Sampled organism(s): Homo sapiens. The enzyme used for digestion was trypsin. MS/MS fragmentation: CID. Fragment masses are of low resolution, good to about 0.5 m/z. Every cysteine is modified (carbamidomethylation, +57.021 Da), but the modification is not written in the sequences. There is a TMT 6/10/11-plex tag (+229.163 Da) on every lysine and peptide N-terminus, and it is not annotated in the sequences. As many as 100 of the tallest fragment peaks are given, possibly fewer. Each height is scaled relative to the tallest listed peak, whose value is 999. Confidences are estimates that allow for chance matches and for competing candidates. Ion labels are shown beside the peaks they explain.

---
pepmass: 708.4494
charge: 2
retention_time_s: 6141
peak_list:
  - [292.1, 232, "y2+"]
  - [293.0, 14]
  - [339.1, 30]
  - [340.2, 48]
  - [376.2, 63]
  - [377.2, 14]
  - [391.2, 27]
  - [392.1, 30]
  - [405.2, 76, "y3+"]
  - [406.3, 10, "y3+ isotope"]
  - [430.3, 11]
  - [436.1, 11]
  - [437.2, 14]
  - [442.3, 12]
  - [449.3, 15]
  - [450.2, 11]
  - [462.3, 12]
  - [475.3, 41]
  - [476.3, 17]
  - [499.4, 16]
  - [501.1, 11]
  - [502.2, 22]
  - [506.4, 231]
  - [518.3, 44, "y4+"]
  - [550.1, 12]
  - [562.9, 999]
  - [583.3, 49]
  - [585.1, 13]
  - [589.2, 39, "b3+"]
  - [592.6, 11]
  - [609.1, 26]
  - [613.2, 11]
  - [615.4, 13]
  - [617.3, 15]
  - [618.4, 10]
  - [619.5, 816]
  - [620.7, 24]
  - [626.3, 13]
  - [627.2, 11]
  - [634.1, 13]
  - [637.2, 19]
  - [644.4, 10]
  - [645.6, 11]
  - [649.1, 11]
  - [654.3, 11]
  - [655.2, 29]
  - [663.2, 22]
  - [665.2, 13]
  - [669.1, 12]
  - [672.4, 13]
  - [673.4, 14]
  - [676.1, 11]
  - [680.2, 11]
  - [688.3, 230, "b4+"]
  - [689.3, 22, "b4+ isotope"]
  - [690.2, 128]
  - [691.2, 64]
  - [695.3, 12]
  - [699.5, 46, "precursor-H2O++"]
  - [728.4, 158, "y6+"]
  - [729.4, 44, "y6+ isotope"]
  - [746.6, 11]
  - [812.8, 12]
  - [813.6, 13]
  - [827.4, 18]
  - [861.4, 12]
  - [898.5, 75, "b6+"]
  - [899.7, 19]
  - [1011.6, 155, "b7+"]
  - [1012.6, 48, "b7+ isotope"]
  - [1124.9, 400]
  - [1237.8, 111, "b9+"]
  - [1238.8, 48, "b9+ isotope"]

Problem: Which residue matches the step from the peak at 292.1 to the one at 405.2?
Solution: The gap comes to 113.1. The residue that fits is leucine or isoleucine (L/I), residue mass 113.1.

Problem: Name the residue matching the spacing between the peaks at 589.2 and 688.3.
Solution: The gap comes to 99.1. The residue that fits is valine (V), residue mass 99.1.

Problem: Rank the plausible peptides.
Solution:
  LVFVPLLLLC [0.99]

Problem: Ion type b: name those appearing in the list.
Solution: b3, b4, b6, b7 and b9.

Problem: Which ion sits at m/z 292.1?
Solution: Peak m/z 292.1 -> y2+: the last 2 residues (LC), charge 1+.

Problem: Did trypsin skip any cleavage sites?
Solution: No, none.

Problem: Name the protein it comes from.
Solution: Equilibrative nucleoside transporter 1 (SLC29A1, Q99808), residues 369 to 378.